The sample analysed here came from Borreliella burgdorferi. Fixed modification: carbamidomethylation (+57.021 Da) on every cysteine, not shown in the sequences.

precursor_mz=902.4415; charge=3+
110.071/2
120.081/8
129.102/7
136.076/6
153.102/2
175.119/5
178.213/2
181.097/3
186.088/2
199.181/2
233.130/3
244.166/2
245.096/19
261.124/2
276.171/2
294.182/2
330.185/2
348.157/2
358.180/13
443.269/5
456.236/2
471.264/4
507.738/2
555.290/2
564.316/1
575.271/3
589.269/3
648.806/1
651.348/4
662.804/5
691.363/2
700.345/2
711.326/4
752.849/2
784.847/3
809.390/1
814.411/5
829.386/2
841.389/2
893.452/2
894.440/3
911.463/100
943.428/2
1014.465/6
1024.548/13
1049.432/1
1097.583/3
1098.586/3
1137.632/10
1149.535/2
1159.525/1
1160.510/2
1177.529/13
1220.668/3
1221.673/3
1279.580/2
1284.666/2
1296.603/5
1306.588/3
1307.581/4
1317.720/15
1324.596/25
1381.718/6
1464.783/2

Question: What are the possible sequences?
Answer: FKETGHENAYFPM[+15.9949]LIPYSFLER, 0.99

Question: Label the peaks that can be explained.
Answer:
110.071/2 Imm-H
120.081/8 Imm-F
129.102/7 none
136.076/6 Imm-Y
153.102/2 none
175.119/5 y1
178.213/2 none
181.097/3 none
186.088/2 NA internal
199.181/2 none
233.130/3 M[+15.9949]L-CO internal
244.166/2 none
245.096/19 PM[+15.9949] internal
261.124/2 M[+15.9949]L internal
276.171/2 b2
294.182/2 none
330.185/2 none
348.157/2 PYS internal
358.180/13 PM[+15.9949]L internal
443.269/5 none
456.236/2 y7++
471.264/4 PM[+15.9949]LI internal
507.738/2 b9++
555.290/2 none
564.316/1 y4
575.271/3 none
589.269/3 b10++
648.806/1 none
651.348/4 y5
662.804/5 b11++
691.363/2 y11++
700.345/2 b6
711.326/4 b12++
752.849/2 none
784.847/3 b13++
809.390/1 none
814.411/5 y6
829.386/2 b7
841.389/2 b14++
893.452/2 y7-H2O
894.440/3 y7-NH3
911.463/100 y7
943.428/2 b8
1014.465/6 b9
1024.548/13 y8
1049.432/1 none
1097.583/3 none
1098.586/3 none
1137.632/10 y9
1149.535/2 a10
1159.525/1 b10-H2O
1160.510/2 b10-NH3
1177.529/13 b10
1220.668/3 y10-CH4SO
1221.673/3 y10-CH4SO isotope
1279.580/2 none
1284.666/2 y10
1296.603/5 a11
1306.588/3 b11-H2O
1307.581/4 b11-NH3
1317.720/15 y11-CH4SO
1324.596/25 b11
1381.718/6 y11
1464.783/2 y12-CH4SO